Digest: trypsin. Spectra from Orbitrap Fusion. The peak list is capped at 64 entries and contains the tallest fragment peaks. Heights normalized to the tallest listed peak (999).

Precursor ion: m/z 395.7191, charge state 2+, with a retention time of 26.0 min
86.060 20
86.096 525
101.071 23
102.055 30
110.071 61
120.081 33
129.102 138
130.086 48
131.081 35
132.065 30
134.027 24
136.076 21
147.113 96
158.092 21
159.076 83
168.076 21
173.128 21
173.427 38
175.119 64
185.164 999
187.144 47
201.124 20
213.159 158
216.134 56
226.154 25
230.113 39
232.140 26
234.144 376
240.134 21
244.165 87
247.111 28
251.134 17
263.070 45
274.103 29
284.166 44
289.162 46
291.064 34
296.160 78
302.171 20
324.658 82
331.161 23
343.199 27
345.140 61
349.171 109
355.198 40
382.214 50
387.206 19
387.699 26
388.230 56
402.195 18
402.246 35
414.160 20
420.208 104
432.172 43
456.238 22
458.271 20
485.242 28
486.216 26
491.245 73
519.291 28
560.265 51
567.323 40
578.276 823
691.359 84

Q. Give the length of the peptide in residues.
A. A total of 8 residues.

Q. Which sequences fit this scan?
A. VISAADSK 99%

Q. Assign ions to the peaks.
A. {"86.096": "imm. L/I", "129.102": "y1-H2O", "130.086": "y1-NH3", "131.081": "SA-CO internal", "147.113": "y1", "159.076": "SA internal", "173.128": "IS-CO internal", "185.164": "a2", "201.124": "IS internal", "213.159": "b2", "216.134": "y2-H2O", "230.113": "SAA internal", "234.144": "y2", "274.103": "ADS internal", "331.161": "y3-H2O", "343.199": "ISAA internal", "345.140": "SAAD internal", "349.171": "y3", "387.206": "precursor-NH3^2+", "402.195": "y4-H2O", "420.208": "y4", "491.245": "y5", "560.265": "y6-H2O", "578.276": "y6", "691.359": "y7"}

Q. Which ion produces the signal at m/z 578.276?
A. Peak at m/z 578.276, assigned y6: the last 6 residues (SAADSK), charge 1+.

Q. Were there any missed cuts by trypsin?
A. No.